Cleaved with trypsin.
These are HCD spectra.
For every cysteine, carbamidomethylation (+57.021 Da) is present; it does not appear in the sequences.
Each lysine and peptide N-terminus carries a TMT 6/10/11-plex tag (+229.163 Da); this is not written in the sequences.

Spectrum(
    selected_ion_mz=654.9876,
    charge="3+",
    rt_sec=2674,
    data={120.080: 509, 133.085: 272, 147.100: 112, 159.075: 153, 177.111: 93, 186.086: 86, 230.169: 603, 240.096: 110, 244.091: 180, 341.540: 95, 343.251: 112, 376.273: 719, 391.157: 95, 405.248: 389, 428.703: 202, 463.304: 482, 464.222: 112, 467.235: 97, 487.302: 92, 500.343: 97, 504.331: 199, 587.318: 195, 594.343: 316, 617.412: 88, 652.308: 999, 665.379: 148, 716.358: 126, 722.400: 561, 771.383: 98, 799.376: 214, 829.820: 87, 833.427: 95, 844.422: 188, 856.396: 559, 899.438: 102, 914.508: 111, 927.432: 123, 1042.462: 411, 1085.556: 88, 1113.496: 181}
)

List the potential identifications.
YSGDFGADAQGAMSK
P(correct): 0.99

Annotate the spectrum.
120.080 imm. F | 186.086 int(QG) | 230.169 intact tag | 244.091 int(GAD) | 376.273 y1 | 391.157 int(DFGA) | 463.304 y2 | 594.343 y3 | 652.308 b4 | 665.379 y4 | 722.400 y5 | 771.383 a5 | 799.376 b5 | 833.427 y6-NH3 | 856.396 b6 | 899.438 a7 | 927.432 b7 | 1042.462 b8 | 1113.496 b9

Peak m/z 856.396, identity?
The ion b6 accounts for m/z 856.396: the first 6 residues (YSGDFG), charge 1+.

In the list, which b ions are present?
b4, b5, b6, b7, b8 and b9.